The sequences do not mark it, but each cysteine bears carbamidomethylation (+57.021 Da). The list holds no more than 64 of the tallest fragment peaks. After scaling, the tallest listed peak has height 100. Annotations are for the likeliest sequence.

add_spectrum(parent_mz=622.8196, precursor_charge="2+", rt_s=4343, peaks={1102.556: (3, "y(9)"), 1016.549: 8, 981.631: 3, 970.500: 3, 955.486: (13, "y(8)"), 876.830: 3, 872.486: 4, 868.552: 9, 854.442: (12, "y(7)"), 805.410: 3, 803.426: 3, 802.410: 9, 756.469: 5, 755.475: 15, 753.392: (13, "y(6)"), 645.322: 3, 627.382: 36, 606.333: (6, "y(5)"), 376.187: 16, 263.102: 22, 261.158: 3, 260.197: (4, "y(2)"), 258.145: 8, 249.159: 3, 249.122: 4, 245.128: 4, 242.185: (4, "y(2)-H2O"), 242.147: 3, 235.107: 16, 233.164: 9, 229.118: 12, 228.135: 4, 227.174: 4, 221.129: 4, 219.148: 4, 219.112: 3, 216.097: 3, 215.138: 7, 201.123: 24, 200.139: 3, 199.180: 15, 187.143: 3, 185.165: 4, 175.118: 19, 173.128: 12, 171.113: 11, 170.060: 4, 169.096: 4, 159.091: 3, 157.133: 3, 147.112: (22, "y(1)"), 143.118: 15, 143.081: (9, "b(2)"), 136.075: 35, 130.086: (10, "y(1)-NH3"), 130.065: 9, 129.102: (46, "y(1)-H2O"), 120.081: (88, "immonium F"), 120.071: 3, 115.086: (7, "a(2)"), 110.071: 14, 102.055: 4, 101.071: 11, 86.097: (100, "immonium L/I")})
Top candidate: AAFTTFMTNLK, 99%
Modifications: none
Theoretical neutral mass: 1243.6271 Da
Error: -2.0 ppm
Intensity explained: 44%
Backbone bonds with an ion: 7 of 10
Protein: GH18 domain-containing protein (100117036, A0A7M7G3R0)
Order not fixed by the main ion series: M7-N9

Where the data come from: Species of origin: Nasonia vitripennis. For digestion, trypsin was used. The peptides were measured on Q Exactive HF.